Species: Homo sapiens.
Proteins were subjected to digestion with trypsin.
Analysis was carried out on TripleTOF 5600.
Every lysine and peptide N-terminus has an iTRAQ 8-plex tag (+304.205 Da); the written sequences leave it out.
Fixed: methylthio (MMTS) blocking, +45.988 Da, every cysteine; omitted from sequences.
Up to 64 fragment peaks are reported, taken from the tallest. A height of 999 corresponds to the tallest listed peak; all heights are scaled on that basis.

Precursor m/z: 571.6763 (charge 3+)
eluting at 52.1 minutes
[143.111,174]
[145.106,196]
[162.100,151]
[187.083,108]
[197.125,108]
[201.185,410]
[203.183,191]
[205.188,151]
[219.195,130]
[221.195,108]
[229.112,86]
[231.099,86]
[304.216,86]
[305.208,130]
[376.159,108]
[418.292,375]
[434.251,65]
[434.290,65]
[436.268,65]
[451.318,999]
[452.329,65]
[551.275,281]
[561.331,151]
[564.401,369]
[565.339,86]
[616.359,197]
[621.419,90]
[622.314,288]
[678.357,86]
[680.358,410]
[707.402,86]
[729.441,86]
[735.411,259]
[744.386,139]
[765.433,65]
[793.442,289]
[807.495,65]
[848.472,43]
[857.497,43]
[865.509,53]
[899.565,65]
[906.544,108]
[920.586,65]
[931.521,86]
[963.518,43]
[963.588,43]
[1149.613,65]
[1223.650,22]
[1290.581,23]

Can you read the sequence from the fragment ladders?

Precursor m/z 571.6763 at 3+ works out to 1712.007 Da neutral mass.

y series, reading in from the C-terminus, initial value water plus a proton (19.018):
y1 451.318: +432.300 = K(+304.21)
y2 564.401: +113.083 = L/I
y3 621.419: +57.018 = G
y 807.495: +186.076 = possibly W, or A + D, or E + G
y 920.586: +113.091 = L/I
Delta (MH+ - last y): 792.43 = a gap, not read here

For the b series, read from the N-terminus and start from a proton (1.007):
b1 418.292: +417.285 = L/I with the terminal +304.21
b2 565.339: +147.047 = M(+15.99)
b3 680.358: +115.019 = D
b4 793.442: +113.084 = L/I
b5 906.544: +113.102 = L/I
b 1149.613: +243.069 = possibly D + Q, or E + N
Spacing between the final b ion and MH+ minus water: 545.39 = possibly K(+304.21) + L/I

These steps get as far as LM(+15.99)DLL[186.076]GLK, leaving the gaps open. L is written for L/I.

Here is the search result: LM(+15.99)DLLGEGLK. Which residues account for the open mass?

GE accounts for the 186.076 gap (calc. 186.064).
Calculated mass 1712.000 Da; observed 1712.007 Da.

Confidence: very high
Peaks accounted for: 418.292 b1 | 434.290 y1-NH3 | 451.318 y1 | 564.401 y2 | 565.339 b2 | 616.359 b3-CH4SO | 621.419 y3 | 680.358 b3 | 729.441 b4-CH4SO | 793.442 b4 | 807.495 y5 | 906.544 b5 | 920.586 y6 | 1149.613 b8